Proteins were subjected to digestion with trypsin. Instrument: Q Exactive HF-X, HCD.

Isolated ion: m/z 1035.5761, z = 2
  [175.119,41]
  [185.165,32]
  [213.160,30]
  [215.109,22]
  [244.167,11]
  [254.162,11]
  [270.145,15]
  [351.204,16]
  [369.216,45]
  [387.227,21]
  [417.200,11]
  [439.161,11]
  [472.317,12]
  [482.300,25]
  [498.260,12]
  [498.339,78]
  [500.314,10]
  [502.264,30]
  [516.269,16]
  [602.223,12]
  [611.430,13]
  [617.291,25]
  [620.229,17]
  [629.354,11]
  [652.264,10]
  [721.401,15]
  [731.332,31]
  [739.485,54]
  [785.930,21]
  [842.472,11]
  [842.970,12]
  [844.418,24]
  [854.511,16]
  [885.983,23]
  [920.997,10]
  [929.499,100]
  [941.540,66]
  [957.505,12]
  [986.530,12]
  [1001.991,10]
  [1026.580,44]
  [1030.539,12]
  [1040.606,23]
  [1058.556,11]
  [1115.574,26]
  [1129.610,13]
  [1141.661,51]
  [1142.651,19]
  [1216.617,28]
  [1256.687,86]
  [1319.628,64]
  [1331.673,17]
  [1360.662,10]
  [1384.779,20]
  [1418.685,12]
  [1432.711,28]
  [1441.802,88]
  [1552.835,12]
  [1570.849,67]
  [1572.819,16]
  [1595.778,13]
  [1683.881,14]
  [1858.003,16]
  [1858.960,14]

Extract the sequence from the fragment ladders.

The 2+ precursor ion, m/z 1035.5761, has neutral mass 2069.138 Da.

y series (read from the C-terminus; start 19.018, water plus a proton):
y1 175.119: +156.101 = R
y? 498.339: +323.220 = an unassigned stretch
y? 611.430: +113.091 = L/I
y? 739.485: +128.055 = Q
y? 854.511: +115.026 = D
y? 941.540: +87.029 = S
y? 1040.606: +99.066 = V
y? 1141.661: +101.055 = T
y? 1256.687: +115.026 = D
y? 1384.779: +128.092 = K
y? 1441.802: +57.023 = G
y? 1570.849: +129.047 = E
y? 1858.003: +287.154 = a gap (could be M + R, in either order)
How far from the last y ion to MH+? 212.14 = a gap (could be L/I + V, in either order)

From a start of one proton (1.007), the b ions read from the N-terminal end:
b2 213.160: +212.153 = a gap (could be L/I + V, in either order)
b4 387.227: +174.067 = possibly S + S
b5 500.314: +113.087 = L/I
b6 629.354: +129.040 = E
b? 929.499: +300.145 = an unassigned stretch
b? 1030.539: +101.040 = T
b? 1129.610: +99.071 = V
b? 1331.673: +202.063 = a gap (could be A + M, or D + S, in either order)
b? 1572.819: +241.146 = a gap (could be L/I + Q, in either order)

The steps fix <gap 212.153><gap 174.067>LEGKDTVSDQL<gap 323.220>R, where a mass stands for residues that they leave open. Each L may be isoleucine.

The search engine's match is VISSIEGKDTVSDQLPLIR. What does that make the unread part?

VI accounts for the 212.153 gap (calc. 212.152).
SS accounts for the 174.067 gap (calc. 174.064).
PLI accounts for the 323.220 gap (calc. 323.221).
Whole peptide: calculated 2069.137 Da, measured 2069.138.

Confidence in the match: 0.99
Assignments:
- 175.12: y1
- 498.34: y4
- 611.43: y5
- 739.49: y6
- 854.51: y7
- 941.54: y8
- 1040.61: y9
- 1141.66: y10
- 1256.69: y11
- 1384.78: y12
- 1441.80: y13
- 721.40: y13++
- 1570.85: y14
- 785.93: y14++
- 842.47: y15++
- 885.98: y16++
- 1858.00: y17
- 213.16: b2
- 387.23: b4
- 500.31: b5
- 629.35: b6
- 929.50: b9
- 1030.54: b10
- 1129.61: b11
- 1331.67: b13
- 1572.82: b15
- 1552.84: y14-H2O
- 921.00: y17-NH3++
- 369.22: b4-H2O
- 482.30: b5-H2O
- 185.17: a2
- 472.32: a5
- 1026.58: prec-H2O++
- 417.20: SSIE internal
- 842.97: y15++ iso1